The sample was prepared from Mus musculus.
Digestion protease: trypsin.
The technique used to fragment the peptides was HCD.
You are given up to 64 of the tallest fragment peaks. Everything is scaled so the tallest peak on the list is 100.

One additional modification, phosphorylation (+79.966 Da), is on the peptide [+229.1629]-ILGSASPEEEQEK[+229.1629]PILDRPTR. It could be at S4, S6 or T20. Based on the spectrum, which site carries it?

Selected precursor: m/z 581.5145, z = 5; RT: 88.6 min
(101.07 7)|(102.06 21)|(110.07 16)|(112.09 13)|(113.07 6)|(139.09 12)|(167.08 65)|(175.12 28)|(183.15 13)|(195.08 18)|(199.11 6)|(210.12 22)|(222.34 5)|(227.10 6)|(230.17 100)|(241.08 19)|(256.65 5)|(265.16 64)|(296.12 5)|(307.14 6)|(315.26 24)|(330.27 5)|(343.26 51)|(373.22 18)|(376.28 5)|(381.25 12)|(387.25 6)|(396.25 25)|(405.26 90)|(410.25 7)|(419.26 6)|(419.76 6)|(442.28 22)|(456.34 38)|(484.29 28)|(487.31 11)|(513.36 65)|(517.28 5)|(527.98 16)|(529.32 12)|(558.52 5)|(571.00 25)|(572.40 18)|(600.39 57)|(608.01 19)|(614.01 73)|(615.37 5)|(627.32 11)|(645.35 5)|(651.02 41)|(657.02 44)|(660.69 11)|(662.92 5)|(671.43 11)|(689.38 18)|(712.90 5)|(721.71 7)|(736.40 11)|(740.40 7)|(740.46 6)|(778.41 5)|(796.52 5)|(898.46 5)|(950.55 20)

Site: S6. Peptide: [+229.1629]-ILGSAS[+79.9663]PEEEQEK[+229.1629]PILDRPTR. Localization to S6 is in line with b4 at 600.39 and b5 at 671.43; localization to S4 is not. y4++ at 265.16, y13+++ at 614.01 and y14+++ at 657.02 can be matched with the modification on S6, but not with it on T20.

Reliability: 99%
Labelled peaks: imm Q at 101.07, imm E at 102.06, imm R-NH3 at 112.09, y1 at 175.12, internal-PT at 199.11, internal-PE at 227.10, tag ion at 230.17, y4-NH3++ at 256.65, y4++ at 265.16, a1 at 315.26, b1 at 343.26, y3 at 373.22, y9+++ at 442.28, b2 at 456.34, y8++ at 484.29, internal-EK[+229.1629] at 487.31, b3 at 513.36, y11+++ at 527.98, y4 at 529.32, y12+++ at 571.00, a4 at 572.40, b4 at 600.39, y13+++ at 614.01, internal-QEK[+229.1629] at 615.37, y5-NH3 at 627.32, y14+++ at 657.02, y9++ at 662.92, b5 at 671.43, y15+++ at 689.38, y6-NH3 at 740.40, b6-H3PO4 at 740.46, y8-NH3 at 950.55